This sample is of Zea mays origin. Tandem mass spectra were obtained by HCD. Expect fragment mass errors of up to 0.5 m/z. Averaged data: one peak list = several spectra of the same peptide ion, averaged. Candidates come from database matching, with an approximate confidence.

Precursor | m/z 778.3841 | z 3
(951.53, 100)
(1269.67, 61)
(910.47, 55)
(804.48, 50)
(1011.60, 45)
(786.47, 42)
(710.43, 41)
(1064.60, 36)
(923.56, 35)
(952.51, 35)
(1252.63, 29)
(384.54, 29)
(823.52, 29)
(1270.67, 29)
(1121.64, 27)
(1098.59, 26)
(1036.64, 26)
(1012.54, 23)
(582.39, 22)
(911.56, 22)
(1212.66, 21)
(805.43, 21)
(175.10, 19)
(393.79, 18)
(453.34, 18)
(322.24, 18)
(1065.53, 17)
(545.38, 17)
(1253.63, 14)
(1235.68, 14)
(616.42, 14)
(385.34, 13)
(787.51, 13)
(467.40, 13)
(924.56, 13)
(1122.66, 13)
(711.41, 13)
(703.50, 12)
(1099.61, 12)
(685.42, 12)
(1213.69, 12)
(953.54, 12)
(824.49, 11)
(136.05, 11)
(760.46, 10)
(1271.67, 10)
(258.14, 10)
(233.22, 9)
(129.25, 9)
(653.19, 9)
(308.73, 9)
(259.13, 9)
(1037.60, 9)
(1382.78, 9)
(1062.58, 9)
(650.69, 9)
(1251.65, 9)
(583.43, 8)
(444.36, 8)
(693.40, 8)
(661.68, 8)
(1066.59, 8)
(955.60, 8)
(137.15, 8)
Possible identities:
  RGLSMASTFIGNSTSIQEMFR | confident
Mods: none | Molecular formula: C99H161N29O32S2 | Calculated mass: 2332.1304 Da | Explained intensity: 79%
Annotation: 129.25: a1 | 175.10: y1 | 308.73: b6^2+ | 322.24: y2 | 453.34: y3 | 545.38: b5 | 582.39: y4 | 583.43: y4 isotope | 616.42: b6 | 661.68: b13^2+ | 685.42: b7-18 | 693.40: y5-17 | 703.50: b7 or b14-18^2+ | 710.43: y5 | 711.41: y5 isotope | 786.47: b8-18 | 787.51: b8-18 isotope | 804.48: b8 | 823.52: y6 | 824.49: y6 isotope | 910.47: y7 | 911.56: y7 isotope | 923.56: a9 | 951.53: b9 | 952.51: b9 isotope | 1011.60: y8 | 1012.54: y8 isotope | 1064.60: b10 | 1065.53: b10 isotope | 1098.59: y9 | 1099.61: y9 isotope | 1121.64: b11 | 1122.66: b11 isotope | 1212.66: y10 | 1213.69: y10 isotope | 1235.68: b12 | 1251.65: y11-18 | 1252.63: y11-17 | 1253.63: y11-17 isotope | 1269.67: y11 | 1270.67: y11 isotope | 1382.78: y12